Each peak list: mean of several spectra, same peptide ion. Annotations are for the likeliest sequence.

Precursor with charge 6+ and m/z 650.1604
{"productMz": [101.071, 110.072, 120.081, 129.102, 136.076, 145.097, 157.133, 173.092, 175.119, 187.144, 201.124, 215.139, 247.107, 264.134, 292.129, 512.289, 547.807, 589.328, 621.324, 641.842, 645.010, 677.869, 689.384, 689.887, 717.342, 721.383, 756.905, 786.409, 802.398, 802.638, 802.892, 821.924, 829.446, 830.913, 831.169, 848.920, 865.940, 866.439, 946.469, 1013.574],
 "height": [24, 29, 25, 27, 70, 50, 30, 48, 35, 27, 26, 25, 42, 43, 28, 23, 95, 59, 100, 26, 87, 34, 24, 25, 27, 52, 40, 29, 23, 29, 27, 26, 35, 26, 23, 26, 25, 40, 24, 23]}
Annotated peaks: a1 = 101.071, immonium H = 110.072, immonium Y = 136.076, int TA-CO = 145.097, int TA = 173.092, y1 = 175.119, int IT-CO = 187.144, int SL = 201.124, int IT = 215.139, a2 = 264.134, b2 = 292.129, y8++ = 512.289, y9++ = 547.807, y10-CH4SO++ = 589.328, y10++ = 621.324, y11++ = 677.869, y12-CH4SO++ = 689.384, y12-CH4SO++ isotope = 689.887, y12++ = 721.383, y13++ = 756.905, b7-H2O = 786.409, y16++ = 946.469, b9-NH3 = 1013.574
Peptide: QYITALNIIHYMHDKYSYEASLM(ox)ALHDRDVIR (confidence 0.90)
Modified residues: oxidation on M23
Formula: C174H267N47O51S2
Calculated monoisotopic mass: 3894.9185 Da
Explained intensity: 63%
Cleavages seen: 9 of 31
Protein match: Formate acetyltransferase 1 (pflB, P09373)
Position in protein: 490-521
Stretches of unproven order: Q1-Y2, I3-Y16, S17-E19, L25-I31

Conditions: The sample originates from Escherichia coli. Precursors were fragmented using HCD.